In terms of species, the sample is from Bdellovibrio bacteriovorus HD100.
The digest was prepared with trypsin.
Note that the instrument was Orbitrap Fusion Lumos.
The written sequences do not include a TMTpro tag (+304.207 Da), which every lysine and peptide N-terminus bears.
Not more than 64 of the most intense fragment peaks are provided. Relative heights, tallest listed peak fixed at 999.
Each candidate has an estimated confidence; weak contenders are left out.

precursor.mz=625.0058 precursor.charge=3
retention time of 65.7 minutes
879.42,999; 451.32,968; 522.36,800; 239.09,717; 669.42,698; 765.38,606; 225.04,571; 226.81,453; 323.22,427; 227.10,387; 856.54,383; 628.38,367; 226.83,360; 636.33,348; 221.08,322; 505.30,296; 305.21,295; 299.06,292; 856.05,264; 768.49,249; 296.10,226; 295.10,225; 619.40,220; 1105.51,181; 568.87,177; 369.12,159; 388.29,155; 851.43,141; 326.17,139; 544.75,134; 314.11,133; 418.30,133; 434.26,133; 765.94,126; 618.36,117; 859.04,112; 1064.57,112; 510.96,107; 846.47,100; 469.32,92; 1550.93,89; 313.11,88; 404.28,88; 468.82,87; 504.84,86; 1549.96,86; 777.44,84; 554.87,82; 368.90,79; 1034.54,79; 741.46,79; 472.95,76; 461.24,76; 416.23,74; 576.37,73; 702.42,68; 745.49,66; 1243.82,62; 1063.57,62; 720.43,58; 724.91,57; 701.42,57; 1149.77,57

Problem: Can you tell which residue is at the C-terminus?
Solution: It is lysine (K).

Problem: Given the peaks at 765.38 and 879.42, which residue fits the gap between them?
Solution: Gap 114.04: asparagine (N), residue mass 114.04.

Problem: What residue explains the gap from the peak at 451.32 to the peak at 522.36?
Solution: Peak-to-peak difference 71.04; matches alanine (A), residue mass 71.04.

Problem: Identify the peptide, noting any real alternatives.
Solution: EAMENPEVFAK
Confidence in the match: 99%

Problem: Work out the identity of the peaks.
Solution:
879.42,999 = b(5); 451.32,968 = y(1); 522.36,800 = y(2); 239.09,717 = ?; 669.42,698 = y(3); 765.38,606 = b(4); 225.04,571 = ?; 226.81,453 = ?; 323.22,427 = ?; 227.10,387 = ?; 856.54,383 = ?; 628.38,367 = ?; 226.83,360 = ?; 636.33,348 = b(3); 221.08,322 = ?; 505.30,296 = b(2); 305.21,295 = whole tag; 299.06,292 = ?; 856.05,264 = ?; 768.49,249 = y(4); 296.10,226 = ?; 295.10,225 = ?; 619.40,220 = ?; 1105.51,181 = b(7); 568.87,177 = ?; 369.12,159 = ?; 388.29,155 = ?; 851.43,141 = a(5); 326.17,139 = internal-PEV; 544.75,134 = ?; 314.11,133 = ?; 418.30,133 = ?; 434.26,133 = b(1); 765.94,126 = ?; 618.36,117 = ?; 859.04,112 = ?; 1064.57,112 = ?; 510.96,107 = ?; 846.47,100 = ?; 469.32,92 = ?; 1550.93,89 = ?; 313.11,88 = ?; 404.28,88 = ?; 468.82,87 = ?; 504.84,86 = ?; 1549.96,86 = ?; 777.44,84 = ?; 554.87,82 = ?; 368.90,79 = ?; 1034.54,79 = ?; 741.46,79 = ?; 472.95,76 = ?; 461.24,76 = ?; 416.23,74 = ?; 576.37,73 = ?; 702.42,68 = ?; 745.49,66 = ?; 1243.82,62 = ?; 1063.57,62 = ?; 720.43,58 = ?; 724.91,57 = ?; 701.42,57 = ?; 1149.77,57 = ?

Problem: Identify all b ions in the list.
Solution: b1, b2, b3, b4, b5 and b7.